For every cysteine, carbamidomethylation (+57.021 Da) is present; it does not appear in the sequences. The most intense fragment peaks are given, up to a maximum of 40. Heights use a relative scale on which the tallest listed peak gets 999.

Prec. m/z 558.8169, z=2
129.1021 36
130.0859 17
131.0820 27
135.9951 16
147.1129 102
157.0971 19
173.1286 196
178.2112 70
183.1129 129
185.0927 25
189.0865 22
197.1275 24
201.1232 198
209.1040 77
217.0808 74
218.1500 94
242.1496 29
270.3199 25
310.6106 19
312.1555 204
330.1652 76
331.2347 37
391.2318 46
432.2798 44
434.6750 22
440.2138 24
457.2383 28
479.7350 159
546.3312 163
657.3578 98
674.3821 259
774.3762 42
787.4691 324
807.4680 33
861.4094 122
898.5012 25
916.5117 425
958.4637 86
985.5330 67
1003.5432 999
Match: ISELQNTIAK
Confidence: 99%
Alternatives: none found
Modifications: none; Calculated monoisotopic mass: 1115.6186 Da; Mass error: +0.5 ppm; Backbone bonds with an ion: 9 of 9
Annotated peaks: y1 at 147.1129; y2 at 218.1500; y3 at 331.2347; y4 at 432.2798; y5 at 546.3312; y6 at 674.3821; y7 at 787.4691; y8 at 916.5117; y9 at 1003.5432; b2 at 201.1232; b3 at 330.1652; y1-H2O at 129.1021; y1-NH3 at 130.0859; y6-NH3 at 657.3578; y8-H2O at 898.5012; y9-H2O at 985.5330; b2-H2O at 183.1129; b3-H2O at 312.1555; a2 at 173.1286; internal SE-CO at 189.0865; internal SE at 217.0808; internal LQ at 242.1496; internal LQNT at 457.2383

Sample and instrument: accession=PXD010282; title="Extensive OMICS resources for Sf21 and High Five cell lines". The study's record names Spodoptera frugiperda and Trichoplusia ni. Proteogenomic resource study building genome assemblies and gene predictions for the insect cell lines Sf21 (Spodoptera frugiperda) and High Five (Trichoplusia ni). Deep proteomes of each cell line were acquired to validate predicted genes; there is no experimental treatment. The sample: strain: High Five; material: cells; extract: tryptic peptides, high pH reversed-phase prefractionated; method: MaxQuant Andromeda peak list, HCD FTMS. Cleavage enzyme: trypsin. The software merged each recognised isotope cluster into one peak at charge 1.